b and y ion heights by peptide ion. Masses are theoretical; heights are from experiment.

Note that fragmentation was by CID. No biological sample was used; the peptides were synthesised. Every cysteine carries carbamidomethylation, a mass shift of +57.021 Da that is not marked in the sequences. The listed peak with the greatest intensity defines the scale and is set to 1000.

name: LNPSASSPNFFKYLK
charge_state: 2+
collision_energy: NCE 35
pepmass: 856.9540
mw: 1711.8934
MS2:
260.197 3 [y2]
325.187 6 [b3]
412.219 9 [b4]
423.260 18 [y3]
480.271 1 [y7++]
483.256 6 [b5]
528.797 2 [y8++]
551.355 14 [y4]
570.288 8 [b6]
572.313 3 [y9++]
615.830 3 [y10++]
651.348 17 [y11++]
657.320 15 [b7]
694.864 16 [y12++]
698.424 15 [y5]
727.359 11 [b13++]
743.390 1000 [y13++]
754.373 3 [b8]
783.901 13 [b14++]
800.412 59 [y14++]
845.492 9 [y6]
868.416 2 [b9]
959.535 4 [y7]
1015.484 6 [b10]
1056.588 102 [y8]
1143.620 55 [y9]
1162.553 10 [b11]
1230.652 81 [y10]
1290.648 10 [b12]
1301.689 31 [y11]
1388.721 15 [y12]
1453.711 11 [b13]
1485.774 33 [y13]
1566.795 18 [b14]

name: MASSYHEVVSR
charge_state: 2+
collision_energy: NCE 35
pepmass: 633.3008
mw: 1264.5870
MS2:
203.085 35 [b2]
262.151 81 [y2]
290.117 33 [b3]
295.169 8 [y5++]
339.139 1 [b6++]
361.219 137 [y3]
363.698 178 [y6++]
377.149 11 [b4]
445.230 89 [y7++]
453.195 5 [b8++]
460.288 250 [y4]
488.746 178 [y8++]
532.262 1000 [y9++]
540.212 31 [b5]
546.245 12 [b10++]
567.781 350 [y10++]
589.330 426 [y5]
677.271 139 [b6]
726.389 800 [y6]
806.314 119 [b7]
889.453 270 [y7]
905.382 121 [b8]
976.485 180 [y8]
1004.451 112 [b9]
1063.517 268 [y9]
1091.483 29 [b10]
1134.554 73 [y10]

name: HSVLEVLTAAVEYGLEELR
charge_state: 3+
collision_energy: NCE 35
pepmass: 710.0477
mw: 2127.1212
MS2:
209.126 10 [y3++]
219.129 9 [b4++]
225.098 15 [b2]
288.203 116 [y2]
324.167 125 [b3]
330.190 31 [y5++]
417.246 262 [y3]
437.251 58 [b4]
440.232 1000 [y7++]
440.250 1000 [b8++]
475.769 130 [b9++]
504.753 32 [y8++]
511.287 287 [b10++]
546.288 351 [y4]
554.288 89 [y9++]
560.822 439 [b11++]
566.293 111 [b5]
625.325 703 [y11++]
625.343 703 [b12++]
659.372 123 [y5]
665.362 410 [b6]
716.394 246 [y6]
735.385 489 [b14++]
778.446 68 [b7]
791.927 160 [b15++]
846.446 29 [y15++]
856.449 224 [b16++]
879.457 275 [y7]
879.493 275 [b8]
920.970 212 [b17++]
950.531 57 [b9]
952.522 46 [y17++]
977.512 369 [b18++]
1008.500 159 [y8]
1021.568 134 [b10]
1107.568 54 [y9]
1120.636 50 [b11]
1178.605 44 [y10]
1249.642 60 [y11]
1249.679 60 [b12]
1412.742 10 [b13]
1469.763 3 [b14]

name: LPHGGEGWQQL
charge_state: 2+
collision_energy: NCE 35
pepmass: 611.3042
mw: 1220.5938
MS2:
211.144 4 [b2]
260.160 79 [y2]
296.148 6 [b6++]
324.659 4 [b7++]
348.203 36 [b3]
388.219 44 [y3]
405.224 6 [b4]
417.698 33 [b8++]
462.246 48 [b5]
481.728 127 [b9++]
506.236 37 [y9++]
545.757 1000 [b10++]
554.762 156 [y10++]
574.298 32 [y4]
591.289 72 [b6]
631.320 8 [y5]
648.310 34 [b7]
760.362 8 [y6]
817.384 11 [y7]
834.389 215 [b8]
874.405 28 [y8]
962.448 356 [b9]
1011.464 4 [y9]
1090.506 24 [b10]
1108.517 5 [y10]

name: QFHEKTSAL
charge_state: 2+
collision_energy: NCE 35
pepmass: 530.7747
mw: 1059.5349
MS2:
203.139 75 [y2]
260.160 19 [y5++]
276.134 83 [b2]
290.171 37 [y3]
324.682 8 [y6++]
335.669 2 [b5++]
391.219 56 [y4]
393.211 1000 [y7++]
413.193 88 [b3]
429.709 66 [b7++]
465.227 323 [b8++]
466.745 113 [y8++]
519.314 115 [y5]
542.236 33 [b4]
648.356 235 [y6]
670.331 37 [b5]
771.378 14 [b6]
785.415 443 [y7]
858.410 45 [b7]
929.448 19 [b8]
932.484 12 [y8]

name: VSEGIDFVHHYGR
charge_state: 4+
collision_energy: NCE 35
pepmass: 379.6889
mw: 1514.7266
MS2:
116.574 1 [y2++]
175.119 5 [y1]
178.092 1 [y4+++]
187.108 109 [b2]
198.106 6 [y3++]
223.779 3 [y5+++]
232.140 8 [y2]
256.802 7 [y6+++]
266.635 19 [y4++]
316.150 6 [b3]
373.172 2 [b4]
374.517 1 [b10+++]
381.861 3 [y9+++]
384.699 5 [y6++]
395.204 26 [y3]
428.872 1 [b11+++]
472.893 1000 [y12+++]
486.256 45 [b5]
492.743 2 [b9++]
515.746 417 [y8++]
532.263 39 [y4]
561.272 9 [b10++]
572.288 38 [y9++]
600.799 362 [y10++]
601.283 388 [b6]
665.320 8 [y11++]
669.322 7 [y5]
671.315 1 [b12++]
748.351 10 [b7]
768.390 1 [y6]
847.420 1 [b8]
915.458 1 [y7]
984.479 1 [b9]
1030.485 1 [y8]